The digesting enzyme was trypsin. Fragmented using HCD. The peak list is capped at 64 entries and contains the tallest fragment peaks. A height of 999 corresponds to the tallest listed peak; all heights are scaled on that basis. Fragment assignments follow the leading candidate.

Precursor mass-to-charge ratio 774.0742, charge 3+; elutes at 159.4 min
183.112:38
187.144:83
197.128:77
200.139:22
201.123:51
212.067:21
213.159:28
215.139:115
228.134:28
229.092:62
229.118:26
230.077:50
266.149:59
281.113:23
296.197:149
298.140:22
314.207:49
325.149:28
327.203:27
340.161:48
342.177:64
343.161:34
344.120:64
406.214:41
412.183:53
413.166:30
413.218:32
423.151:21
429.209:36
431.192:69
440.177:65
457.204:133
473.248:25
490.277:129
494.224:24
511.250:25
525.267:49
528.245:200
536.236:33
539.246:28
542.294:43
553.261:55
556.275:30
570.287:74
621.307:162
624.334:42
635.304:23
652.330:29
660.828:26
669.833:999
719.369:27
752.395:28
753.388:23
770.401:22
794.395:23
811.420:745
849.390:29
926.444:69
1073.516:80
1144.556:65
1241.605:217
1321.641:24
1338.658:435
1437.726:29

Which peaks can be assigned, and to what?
[(187.144, "TI-CO internal"), (197.128, "VP internal"), (200.139, "NL-CO internal"), (201.123, "a2"), (213.159, "LV internal"), (215.139, "TI internal"), (228.134, "NL internal"), (229.092, "NN internal"), (229.118, "b2"), (230.077, "DN internal"), (266.149, "PPA internal"), (296.197, "LVT-H2O internal"), (314.207, "LVT internal"), (325.149, "b3-H2O"), (327.203, "NLV internal"), (342.177, "NNL internal"), (343.161, "b3"), (344.120, "DNN internal"), (406.214, "y7 2+"), (413.218, "PPAF internal"), (429.209, "a4"), (431.192, "PAFD internal"), (440.177, "b4-NH3"), (457.204, "b4"), (473.248, "y4-NH3"), (490.277, "y4"), (528.245, "PPAFD internal"), (542.294, "a5"), (553.261, "b5-NH3"), (570.287, "b5"), (621.307, "y11 2+"), (652.330, "b6-NH3"), (660.828, "y12-H2O 2+"), (669.833, "y12 2+"), (719.369, "y13 2+"), (752.395, "b7-H2O"), (770.401, "b7"), (794.395, "y7-NH3"), (811.420, "y7"), (926.444, "y8"), (1073.516, "y9"), (1144.556, "y10"), (1241.605, "y11"), (1321.641, "y12-NH3"), (1338.658, "y12"), (1437.726, "y13")]

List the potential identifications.
LDNNLVTIVPPAFDPSHPAFR, 0.99

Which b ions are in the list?
b2, b3, b4, b5 and b7.

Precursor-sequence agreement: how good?
The mass error is -0.2 ppm, as the calculated m/z is 774.0743.